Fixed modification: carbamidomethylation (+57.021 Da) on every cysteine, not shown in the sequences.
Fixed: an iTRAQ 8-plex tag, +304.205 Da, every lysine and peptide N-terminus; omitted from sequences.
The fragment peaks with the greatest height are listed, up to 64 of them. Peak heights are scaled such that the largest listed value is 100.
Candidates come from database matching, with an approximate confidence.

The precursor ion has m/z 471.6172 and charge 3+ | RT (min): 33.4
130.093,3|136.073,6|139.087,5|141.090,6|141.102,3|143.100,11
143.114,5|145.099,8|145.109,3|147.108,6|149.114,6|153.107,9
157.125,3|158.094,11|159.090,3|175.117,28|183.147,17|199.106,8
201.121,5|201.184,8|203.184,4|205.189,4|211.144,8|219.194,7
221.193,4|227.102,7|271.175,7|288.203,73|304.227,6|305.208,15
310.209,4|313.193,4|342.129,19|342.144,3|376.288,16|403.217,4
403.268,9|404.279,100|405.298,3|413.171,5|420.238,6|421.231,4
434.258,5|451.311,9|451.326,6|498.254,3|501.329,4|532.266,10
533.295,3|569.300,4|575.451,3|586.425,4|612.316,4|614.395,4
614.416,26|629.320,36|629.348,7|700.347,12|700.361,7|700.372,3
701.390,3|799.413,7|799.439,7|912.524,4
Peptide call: VPLVAPEDLR
Reliability: high, 99%
Other contenders: none found
Calculated monoisotopic mass: 1411.8342 Da
Mass error: -3.1 ppm
Bond coverage: 8 of 9
Protein: Protein arginine N-methyltransferase 5 (PRMT5, A0ABI7XKM1)
Protein positions: 155-164
Organism: Felis catus
Observed mass: 1411.830 Da
Order taken from the database: E7-D8
Fragment annotation: y1 175.117, y2 288.203, y4 532.266, y5 629.320, y6 700.361, y7 799.439, y8 912.524, b1 404.279, b2 501.329, b3 614.416, y1-NH3 158.094, y2-NH3 271.175, a1 376.288, a3 586.425, PL-CO internal 183.147, PE-CO internal 199.106, PL internal 211.144, PE internal 227.102, PLV internal 310.209, PED internal 342.129

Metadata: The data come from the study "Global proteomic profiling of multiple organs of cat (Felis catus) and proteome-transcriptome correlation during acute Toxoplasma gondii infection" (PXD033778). The sample was sourced from Felis catus. The peptides result from digestion with trypsin. Measured on TripleTOF 5600.